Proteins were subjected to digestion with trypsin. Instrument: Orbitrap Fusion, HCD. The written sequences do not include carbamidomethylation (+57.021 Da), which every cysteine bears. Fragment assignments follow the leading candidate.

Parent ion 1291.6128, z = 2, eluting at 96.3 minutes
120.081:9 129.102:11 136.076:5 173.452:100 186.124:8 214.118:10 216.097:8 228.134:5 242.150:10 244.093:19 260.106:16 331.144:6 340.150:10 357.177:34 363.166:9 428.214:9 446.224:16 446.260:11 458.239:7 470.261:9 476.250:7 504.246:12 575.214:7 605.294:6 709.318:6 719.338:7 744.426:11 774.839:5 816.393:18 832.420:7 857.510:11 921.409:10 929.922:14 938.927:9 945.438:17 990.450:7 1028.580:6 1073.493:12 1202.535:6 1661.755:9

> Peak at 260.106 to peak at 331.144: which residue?
Difference 71.038, in line with alanine (A) (residue mass 71.037).

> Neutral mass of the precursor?
Evaluating 2 × (m/z − 1.00728) gives 2581.211 Da.

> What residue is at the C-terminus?
Alanine, A.

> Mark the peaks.
y4 at 446.224 | b2 at 260.106 | b3 at 331.144 | b5 at 575.214 | b7 at 816.393 | b8 at 945.438 | b9 at 1073.493 | b10 at 1202.535 | b12 2+ at 709.318 | b13 2+ at 774.839 | b14 at 1661.755 | b16 2+ at 938.927 | y4-H2O at 428.214 | b16-H2O 2+ at 929.922 | LQD internal at 357.177 | NTF internal at 363.166 | LQDL internal at 470.261 | LNTF internal at 476.250 | FLQD internal at 504.246 | imm F at 120.081

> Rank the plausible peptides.
MQAEDKLEQENTMLNTFLQDLA
Estimated confidence: very strong

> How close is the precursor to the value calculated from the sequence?
From the calculated m/z, 1291.6093, an error of +2.7 ppm follows.

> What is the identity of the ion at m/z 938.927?
Peak m/z 938.927 -> b16 2+: the first 16 residues (MQAEDKLEQENTMLNT), charge 2+.

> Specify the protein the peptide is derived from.
Uncharacterized protein (SMUL_0669, A0AA86ALX0, Sulfurospirillum multivorans), residues 139 to 160.

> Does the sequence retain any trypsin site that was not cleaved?
The number of missed sites is 1: after K6.